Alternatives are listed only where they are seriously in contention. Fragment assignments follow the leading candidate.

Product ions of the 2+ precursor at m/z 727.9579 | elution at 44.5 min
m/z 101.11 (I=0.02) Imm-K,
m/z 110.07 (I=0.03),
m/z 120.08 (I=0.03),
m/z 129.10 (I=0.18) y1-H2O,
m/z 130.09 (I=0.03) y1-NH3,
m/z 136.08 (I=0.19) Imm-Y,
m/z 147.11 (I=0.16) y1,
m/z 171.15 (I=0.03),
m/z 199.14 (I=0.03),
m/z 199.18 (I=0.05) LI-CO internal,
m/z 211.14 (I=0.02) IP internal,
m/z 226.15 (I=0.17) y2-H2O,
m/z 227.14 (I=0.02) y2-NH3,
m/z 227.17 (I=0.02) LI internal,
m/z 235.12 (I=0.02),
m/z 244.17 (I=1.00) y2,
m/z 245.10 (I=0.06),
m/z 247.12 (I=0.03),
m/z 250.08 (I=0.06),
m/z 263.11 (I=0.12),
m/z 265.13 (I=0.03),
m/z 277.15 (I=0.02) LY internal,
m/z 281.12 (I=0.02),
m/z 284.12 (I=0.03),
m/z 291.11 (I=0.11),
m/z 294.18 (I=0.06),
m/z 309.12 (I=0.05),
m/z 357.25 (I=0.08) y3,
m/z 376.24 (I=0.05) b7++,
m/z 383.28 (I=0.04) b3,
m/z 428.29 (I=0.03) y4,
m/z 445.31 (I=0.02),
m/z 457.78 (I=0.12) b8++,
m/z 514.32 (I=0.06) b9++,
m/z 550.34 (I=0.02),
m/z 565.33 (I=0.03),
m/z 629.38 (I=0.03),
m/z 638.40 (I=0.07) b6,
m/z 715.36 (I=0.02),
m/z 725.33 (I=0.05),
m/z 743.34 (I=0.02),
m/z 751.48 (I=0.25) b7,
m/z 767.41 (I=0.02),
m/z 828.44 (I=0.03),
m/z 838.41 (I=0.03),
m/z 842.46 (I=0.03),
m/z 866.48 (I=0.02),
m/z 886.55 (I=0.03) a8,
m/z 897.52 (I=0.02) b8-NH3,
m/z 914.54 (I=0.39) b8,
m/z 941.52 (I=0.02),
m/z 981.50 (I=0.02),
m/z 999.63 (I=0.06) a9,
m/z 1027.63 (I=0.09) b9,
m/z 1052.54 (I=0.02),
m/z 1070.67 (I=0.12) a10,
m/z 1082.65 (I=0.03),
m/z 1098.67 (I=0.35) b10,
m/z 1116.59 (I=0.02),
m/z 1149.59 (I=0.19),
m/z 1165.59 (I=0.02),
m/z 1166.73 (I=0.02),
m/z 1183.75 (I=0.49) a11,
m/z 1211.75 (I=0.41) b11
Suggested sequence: RLIPTGLYIALPK (99%)
Mods: none
Calculated mass: 1453.9021 Da
Bonds covered: 8 of 12
Neutral mass: 1453.901 Da
Order taken from the database: R1-I3, P4-G6

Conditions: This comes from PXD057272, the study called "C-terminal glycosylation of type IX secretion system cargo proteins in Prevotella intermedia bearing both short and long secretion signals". The sample is from Prevotella intermedia ATCC 25611 = DSM 20706. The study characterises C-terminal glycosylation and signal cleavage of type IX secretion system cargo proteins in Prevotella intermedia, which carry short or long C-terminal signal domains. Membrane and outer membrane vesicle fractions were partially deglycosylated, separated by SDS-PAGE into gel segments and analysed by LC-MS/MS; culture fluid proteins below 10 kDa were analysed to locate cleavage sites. Protein cleavage by trypsin. Run on Orbitrap Fusion Lumos.